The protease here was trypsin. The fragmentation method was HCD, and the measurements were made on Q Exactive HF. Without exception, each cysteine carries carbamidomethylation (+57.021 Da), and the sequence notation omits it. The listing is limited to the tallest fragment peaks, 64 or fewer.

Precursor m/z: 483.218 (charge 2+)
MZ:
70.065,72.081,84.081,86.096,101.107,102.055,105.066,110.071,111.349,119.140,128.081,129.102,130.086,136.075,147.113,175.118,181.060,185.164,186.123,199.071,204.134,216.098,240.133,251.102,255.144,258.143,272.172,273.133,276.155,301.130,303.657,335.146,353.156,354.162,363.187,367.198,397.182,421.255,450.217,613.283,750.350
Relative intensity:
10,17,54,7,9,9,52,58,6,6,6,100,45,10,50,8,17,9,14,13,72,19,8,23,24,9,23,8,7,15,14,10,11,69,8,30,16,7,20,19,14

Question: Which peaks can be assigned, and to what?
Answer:
  147.113 y1 +K
  276.155 y2 +E
  363.187 y3 +S
  450.217 y4 +S
  613.283 y5 +Y
  216.098 b2 +SQ
  353.156 b3 +H
  129.102 y1-H2O
  130.086 y1-NH3
  258.143 y2-H2O
  199.071 b2-NH3
  335.146 b3-H2O
  84.081 imm. K-NH3
  101.107 imm. K
  102.055 imm. E
  110.071 imm. H
  136.075 imm. Y

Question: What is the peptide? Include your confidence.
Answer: SQHYSSEK
ID confidence: very strong

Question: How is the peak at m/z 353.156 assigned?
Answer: m/z 353.156 is labelled b3, which refers to the first 3 residues (SQH), charge 1+.

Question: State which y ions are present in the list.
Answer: y1, y2, y3, y4 and y5.

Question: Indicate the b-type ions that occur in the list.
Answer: b2 and b3.